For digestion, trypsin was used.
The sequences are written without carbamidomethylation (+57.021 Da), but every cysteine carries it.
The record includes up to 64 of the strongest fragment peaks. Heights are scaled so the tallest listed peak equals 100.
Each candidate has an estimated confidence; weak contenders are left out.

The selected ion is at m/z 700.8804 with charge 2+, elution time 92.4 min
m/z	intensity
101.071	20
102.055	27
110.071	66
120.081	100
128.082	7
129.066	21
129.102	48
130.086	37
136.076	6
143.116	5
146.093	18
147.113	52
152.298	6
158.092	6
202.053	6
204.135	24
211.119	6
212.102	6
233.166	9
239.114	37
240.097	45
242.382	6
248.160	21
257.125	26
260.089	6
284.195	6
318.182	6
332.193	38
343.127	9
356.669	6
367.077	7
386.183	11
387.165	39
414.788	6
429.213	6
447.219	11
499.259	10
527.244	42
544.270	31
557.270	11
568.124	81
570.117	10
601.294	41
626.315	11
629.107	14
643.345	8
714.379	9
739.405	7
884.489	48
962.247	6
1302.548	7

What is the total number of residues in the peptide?
It contains 14 residues.

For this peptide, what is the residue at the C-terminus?
K (lysine).

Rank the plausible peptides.
QQFIGLLGPN[Deamidated]GAGK 98%

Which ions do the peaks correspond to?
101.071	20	a1
102.055	27	n/a
110.071	66	n/a
120.081	100	imm F
128.082	7	n/a
129.066	21	internal GA
129.102	48	y1-H2O
130.086	37	y1-NH3
136.076	6	n/a
143.116	5	n/a
146.093	18	n/a
147.113	52	y1
152.298	6	n/a
158.092	6	n/a
202.053	6	n/a
204.135	24	y2
211.119	6	n/a
212.102	6	n/a
233.166	9	n/a
239.114	37	b2-H2O
240.097	45	b2-NH3
242.382	6	n/a
248.160	21	n/a
257.125	26	b2
260.089	6	n/a
284.195	6	internal IGL
318.182	6	internal FIG
332.193	38	y4
343.127	9	n/a
356.669	6	n/a
367.077	7	n/a
386.183	11	b3-H2O
387.165	39	b3-NH3
414.788	6	n/a
429.213	6	n/a
447.219	11	y5
499.259	10	b4-H2O
527.244	42	y6-NH3
544.270	31	y6
557.270	11	b5-NH3
568.124	81	n/a
570.117	10	n/a
601.294	41	y7
626.315	11	n/a
629.107	14	n/a
643.345	8	n/a
714.379	9	y8
739.405	7	n/a
884.489	48	y10
962.247	6	n/a
1302.548	7	n/a

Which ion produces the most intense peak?
m/z 120.081 corresponds to imm F, i.e. the immonium ion of phenylalanine.

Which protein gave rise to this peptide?
ABC transporter ATP-binding protein (BB451_07675, A0AB73QMV4, Helicobacter pylori), residues 28 to 41; the same sequence is also encoded elsewhere (other genes: 31).

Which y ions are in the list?
y1, y2, y4, y5, y6, y7, y8 and y10.